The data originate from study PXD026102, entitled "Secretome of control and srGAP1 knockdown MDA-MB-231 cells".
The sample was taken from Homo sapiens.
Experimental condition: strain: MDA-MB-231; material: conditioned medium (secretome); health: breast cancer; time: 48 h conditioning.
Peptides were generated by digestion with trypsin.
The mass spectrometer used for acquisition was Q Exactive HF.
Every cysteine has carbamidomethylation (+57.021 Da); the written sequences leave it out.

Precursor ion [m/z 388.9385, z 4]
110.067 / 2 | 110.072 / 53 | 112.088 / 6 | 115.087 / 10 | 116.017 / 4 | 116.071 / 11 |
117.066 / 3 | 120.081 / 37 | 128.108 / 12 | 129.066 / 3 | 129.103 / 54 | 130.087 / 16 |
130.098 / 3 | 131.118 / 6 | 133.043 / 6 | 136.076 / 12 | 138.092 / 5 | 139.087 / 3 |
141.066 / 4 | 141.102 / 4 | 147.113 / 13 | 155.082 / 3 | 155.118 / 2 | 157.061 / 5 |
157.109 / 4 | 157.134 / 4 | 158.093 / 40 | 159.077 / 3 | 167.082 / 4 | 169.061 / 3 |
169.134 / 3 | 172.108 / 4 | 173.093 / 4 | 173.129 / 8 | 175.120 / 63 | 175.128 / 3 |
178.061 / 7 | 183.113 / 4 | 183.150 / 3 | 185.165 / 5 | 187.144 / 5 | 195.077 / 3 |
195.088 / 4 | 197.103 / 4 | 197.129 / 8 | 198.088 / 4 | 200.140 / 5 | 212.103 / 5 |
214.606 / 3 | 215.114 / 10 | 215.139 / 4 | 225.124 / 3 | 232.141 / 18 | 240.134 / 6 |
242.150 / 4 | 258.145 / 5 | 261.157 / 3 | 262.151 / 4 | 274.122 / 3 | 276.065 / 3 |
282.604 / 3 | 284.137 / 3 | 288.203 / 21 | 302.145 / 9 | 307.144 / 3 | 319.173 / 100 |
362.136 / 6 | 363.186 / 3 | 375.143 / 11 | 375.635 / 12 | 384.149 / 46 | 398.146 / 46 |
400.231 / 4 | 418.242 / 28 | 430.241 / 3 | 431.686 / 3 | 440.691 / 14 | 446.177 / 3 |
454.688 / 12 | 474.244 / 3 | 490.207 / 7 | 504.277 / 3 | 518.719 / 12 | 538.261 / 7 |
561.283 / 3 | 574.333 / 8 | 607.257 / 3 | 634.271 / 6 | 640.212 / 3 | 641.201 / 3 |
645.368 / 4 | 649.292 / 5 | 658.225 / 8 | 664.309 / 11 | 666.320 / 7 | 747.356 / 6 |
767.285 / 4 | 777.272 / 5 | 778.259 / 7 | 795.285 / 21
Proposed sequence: CDSHGTHLAGVVSGR, very high
Explained intensity: 49%; Backbone bonds with an ion: 10 of 14; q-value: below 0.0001; Protein's organism: Homo sapiens; Observed mass: 1551.725 Da
Matched peaks:
mz,ion
110.072,imm(H)
112.088,imm(R-NH3)
129.066,AG internal
133.043,a1
141.066,GT-H2O internal
157.109,y1-H2O
158.093,y1-NH3
159.077,GT internal
175.120,y1
195.088,HG internal
215.114,y2-NH3
232.141,y2
242.150,LAG internal
276.065,b2
302.145,y3-NH3
319.173,y3
398.146,b7++
400.231,y4-H2O
418.242,y4
454.688,b8++
490.207,b9++
518.719,b10++
574.333,y6
640.212,b6-H2O
645.368,y7
658.225,b6
767.285,a7
777.272,b7-H2O
795.285,b7